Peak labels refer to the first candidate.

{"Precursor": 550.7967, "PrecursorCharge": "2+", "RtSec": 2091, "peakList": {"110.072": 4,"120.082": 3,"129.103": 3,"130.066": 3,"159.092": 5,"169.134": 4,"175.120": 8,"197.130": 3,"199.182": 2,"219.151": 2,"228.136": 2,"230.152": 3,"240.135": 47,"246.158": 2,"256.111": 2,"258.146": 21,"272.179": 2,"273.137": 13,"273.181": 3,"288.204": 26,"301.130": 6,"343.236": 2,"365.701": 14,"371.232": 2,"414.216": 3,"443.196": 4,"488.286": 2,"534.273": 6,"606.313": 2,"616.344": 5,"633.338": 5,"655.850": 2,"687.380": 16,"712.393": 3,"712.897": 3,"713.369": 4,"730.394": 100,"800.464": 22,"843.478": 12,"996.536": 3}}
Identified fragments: 159.092 [Imm-W], 175.120 [y1], 246.158 [y2], 273.137 [a2], 301.130 [b2], 414.216 [b3], 488.286 [y4], 616.344 [y5], 687.380 [y6], 800.464 [y7]
First choice: NWLAQLEAR (firm)
Molecular formula: C49H77N15O14
Monoisotopic mass: 1099.5774 Da
Precursor error: +1.3 ppm
Share of listed intensity explained: 22%
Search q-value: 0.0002
Measured neutral mass: 1099.579 Da

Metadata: The analysed material came from Desulfofundulus sp. TPOSR. Sample details: strain: TPOSR (DSM 110707); genome: GCF_011393055.1; material: cells; treatment: lactate (20 mM) as electron donor; time: mid-exponential phase. Proteins were proteolysed with trypsin. Data were collected with HCD fragmentation on Orbitrap Exploris 480.